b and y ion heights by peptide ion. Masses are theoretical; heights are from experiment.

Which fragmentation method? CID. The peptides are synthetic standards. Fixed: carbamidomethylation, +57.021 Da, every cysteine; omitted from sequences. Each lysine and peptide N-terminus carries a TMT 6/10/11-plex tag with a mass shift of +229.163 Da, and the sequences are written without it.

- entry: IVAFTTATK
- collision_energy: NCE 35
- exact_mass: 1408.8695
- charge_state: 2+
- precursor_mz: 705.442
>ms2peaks
343.254   74 <b1>
376.276   28 <y1>
442.323   71 <b2>
477.323   43 <y2>
513.360   72 <b3>
548.361   33 <y3>
649.408   50 <y4>
660.428   53 <b4>
750.456   58 <y5>
761.476   33 <b5>
862.524   17 <b6>
897.524   69 <y6>
933.561   17 <b7>
968.561   83 <y7>
1034.608   14 <b8>
1067.630   100 <y8>

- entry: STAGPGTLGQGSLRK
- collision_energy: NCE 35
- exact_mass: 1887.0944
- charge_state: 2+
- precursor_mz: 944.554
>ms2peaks
317.202   15 <b1>
376.276   44 <y1>
418.250   28 <b2>
487.801   8 <y7++>
489.287   59 <b3>
532.377   13 <y2>
544.343   5 <y8++>
546.308   56 <b4>
594.867   5 <y9++>
643.361   5 <b5>
645.461   10 <y3>
671.904   36 <y11++>
700.383   54 <b6>
732.493   10 <y4>
735.933   26 <y13++>
756.920   72 <b14++>
786.457   41 <y14++>
789.514   38 <y5>
801.430   41 <b7>
914.514   95 <b8>
917.573   31 <y6>
971.536   15 <b9>
974.594   69 <y7>
1087.678   41 <y8>
1099.594   28 <b10>
1156.616   15 <b11>
1188.726   18 <y9>
1243.648   15 <b12>
1245.748   13 <y10>
1342.800   67 <y11>
1356.732   8 <b13>
1399.822   100 <y12>
1470.859   51 <y13>
1512.833   36 <b14>
1571.907   28 <y14>

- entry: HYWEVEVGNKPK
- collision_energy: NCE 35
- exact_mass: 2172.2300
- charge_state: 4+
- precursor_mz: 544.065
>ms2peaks
237.168   4 <y2++>
315.548   1 <y4+++>
358.690   11 <b3++>
367.229   6 <b1>
376.276   3 <y1>
410.592   3 <y7+++>
415.797   6 <y3++>
423.211   35 <b4++>
443.615   7 <y8+++>
472.818   45 <y4++>
473.328   79 <y2>
486.629   2 <y9+++>
501.329   69 <y5++>
530.292   9 <b2>
550.863   27 <y6++>
567.644   100 <b10+++>
586.801   23 <b7++>
599.994   1 <b11+++>
603.010   2 <y11+++>
615.385   46 <y7++>
664.919   17 <y8++>
672.333   6 <b9++>
716.372   5 <b3>
729.440   16 <y9++>
845.414   10 <b4>
850.962   3 <b10++>
944.629   3 <y4>
1073.525   3 <b6>

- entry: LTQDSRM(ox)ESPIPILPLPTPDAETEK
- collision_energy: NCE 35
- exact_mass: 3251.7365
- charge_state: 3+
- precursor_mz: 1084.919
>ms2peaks
376.276   6 <y1>
505.318   4 <y2>
509.766   14 <y7++>
572.361   4 <b3>
603.803   6 <b8++>
606.366   10 <y3>
608.817   18 <y9++>
647.319   2 <b9++>
665.359   2 <y10++>
687.387   30 <b4>
695.845   4 <b10++>
713.885   18 <y11++>
735.409   4 <y4>
752.387   36 <b11++>
770.427   12 <y12++>
800.914   8 <b12++>
806.446   28 <y5>
857.456   24 <b13++>
875.495   24 <y14++>
913.998   62 <b14++>
921.473   4 <y6>
930.521   8 <b6>
932.037   2 <y15++>
962.524   10 <b15++>
980.564   2 <y16++>
1018.525   54 <y7>
1067.593   2 <b17++>
1118.116   8 <b18++>
1119.573   6 <y8>
1206.599   4 <b8>
1216.626   72 <y9>
1224.156   24 <b20++>
1283.685   32 <y21++>
1293.631   4 <b9>
1329.710   6 <y10>
1426.763   100 <y11>
1439.241   4 <b24++>
1455.752   8 <y24++>
1503.767   32 <b11>
1539.847   14 <y12>
1713.904   6 <b13>
1749.984   14 <y14>
1826.988   14 <b14>

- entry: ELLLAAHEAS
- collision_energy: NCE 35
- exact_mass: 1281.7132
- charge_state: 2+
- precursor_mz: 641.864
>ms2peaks
443.188   6 <y4>
472.297   1 <b2>
489.303   32 <b7++>
514.226   3 <y5>
553.824   100 <b8++>
585.263   5 <y6>
589.343   78 <b9++>
698.347   9 <y7>
769.502   15 <b5>
840.539   40 <b6>
977.598   3 <b7>

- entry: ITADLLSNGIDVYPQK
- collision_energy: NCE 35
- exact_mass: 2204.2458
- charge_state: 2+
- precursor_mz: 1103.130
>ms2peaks
343.254   20 <b1>
376.276   93 <y1>
504.334   13 <y2>
515.339   67 <b3>
601.387   27 <y3>
630.366   13 <b4>
631.851   7 <y9++>
731.909   7 <y11++>
743.450   60 <b5>
764.450   7 <y4>
788.451   20 <y12++>
845.964   7 <y13++>
856.534   20 <b6>
863.519   7 <y5>
881.483   13 <y14++>
932.007   33 <y15++>
943.566   13 <b7>
978.546   27 <y6>
1057.609   100 <b8>
1114.631   13 <b9>
1148.651   47 <y8>
1227.715   13 <b10>
1262.694   13 <y9>
1342.742   13 <b11>
1349.726   33 <y10>
1462.810   40 <y11>
1604.873   27 <b13>
1690.921   53 <y13>
1701.926   13 <b14>
1829.985   53 <b15>
1863.006   20 <y15>

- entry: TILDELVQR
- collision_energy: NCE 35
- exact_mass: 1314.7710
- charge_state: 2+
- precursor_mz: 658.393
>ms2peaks
303.178   6 <y2>
331.218   12 <b1>
402.246   2 <y3>
444.302   12 <b2>
515.330   29 <y4>
557.386   9 <b3>
644.373   100 <y5>
672.413   92 <b4>
759.400   9 <y6>
801.456   28 <b5>
872.484   17 <y7>
914.540   19 <b6>
985.568   17 <y8>
1013.608   17 <b7>
1141.667   11 <b8>